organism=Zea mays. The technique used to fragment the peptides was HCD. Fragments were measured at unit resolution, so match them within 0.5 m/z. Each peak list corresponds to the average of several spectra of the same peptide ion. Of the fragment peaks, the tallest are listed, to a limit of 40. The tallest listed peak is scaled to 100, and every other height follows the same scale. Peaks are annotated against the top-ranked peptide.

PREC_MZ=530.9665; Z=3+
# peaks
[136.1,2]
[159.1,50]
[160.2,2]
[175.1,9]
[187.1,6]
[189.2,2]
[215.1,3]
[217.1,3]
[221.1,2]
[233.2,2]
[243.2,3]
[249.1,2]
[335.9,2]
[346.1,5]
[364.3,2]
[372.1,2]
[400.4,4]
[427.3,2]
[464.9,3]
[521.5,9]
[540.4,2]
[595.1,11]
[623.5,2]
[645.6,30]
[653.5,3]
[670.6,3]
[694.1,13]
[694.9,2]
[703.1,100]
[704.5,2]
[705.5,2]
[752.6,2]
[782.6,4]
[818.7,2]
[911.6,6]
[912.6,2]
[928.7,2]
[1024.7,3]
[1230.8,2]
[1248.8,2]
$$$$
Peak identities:
  159.1 a2
  175.1 y1
  187.1 b2
  335.9 y5^2
  400.4 y6^2
  427.3 y3-NH3
  464.9 y7^2
  521.5 y8^2
  540.4 y4-NH3
  595.1 y9^2
  645.6 y10^2
  653.5 y5-NH3
  670.6 y5
  694.1 y11-H2O^2
  703.1 y11^2
  752.6 y12^2
  911.6 y7-NH3
  912.6 y7-NH3 13C
  928.7 y7
  1024.7 y8-NH3
Proposed peptide: SVDTFLEELIIRR
Confidence: 99%
Next best: -
PTMs: none | Chemical formula: C71H119N19O22 | Backbone bonds with an ion: 9 of 12